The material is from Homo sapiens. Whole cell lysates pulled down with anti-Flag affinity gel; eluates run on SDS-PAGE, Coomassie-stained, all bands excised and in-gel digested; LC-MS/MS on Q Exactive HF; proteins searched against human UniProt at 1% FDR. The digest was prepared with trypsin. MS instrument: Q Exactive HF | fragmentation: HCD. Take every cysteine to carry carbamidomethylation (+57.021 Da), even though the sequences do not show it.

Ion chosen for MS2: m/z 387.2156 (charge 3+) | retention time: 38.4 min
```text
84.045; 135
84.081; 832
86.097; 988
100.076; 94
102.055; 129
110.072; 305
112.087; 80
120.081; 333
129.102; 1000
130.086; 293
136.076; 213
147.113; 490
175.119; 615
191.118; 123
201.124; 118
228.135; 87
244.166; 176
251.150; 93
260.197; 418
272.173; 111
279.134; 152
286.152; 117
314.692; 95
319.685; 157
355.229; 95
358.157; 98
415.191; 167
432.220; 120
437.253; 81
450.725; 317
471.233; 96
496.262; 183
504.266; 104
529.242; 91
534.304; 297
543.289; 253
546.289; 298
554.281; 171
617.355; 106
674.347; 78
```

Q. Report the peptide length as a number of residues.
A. 9 residues long.

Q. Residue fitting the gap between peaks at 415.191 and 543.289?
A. Gap of 128.098 observed, consistent with residue mass 128.095 for lysine (K).

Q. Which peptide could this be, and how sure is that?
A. REEKLEDLK - 0.99

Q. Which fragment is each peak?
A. y1 at 147.113; y2 at 260.197; y4 at 504.266; y5 at 617.355; b2 at 286.152; b3 at 415.191; b4 at 543.289; b7++ at 450.725; y1-H2O at 129.102; y1-NH3 at 130.086; b5-H2O++ at 319.685; imm(E-H2O) at 84.045; imm(K-NH3) at 84.081; imm(L/I) at 86.097; imm(E) at 102.055; imm(R-NH3) at 112.087

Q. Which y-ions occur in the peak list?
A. y1, y2, y4 and y5.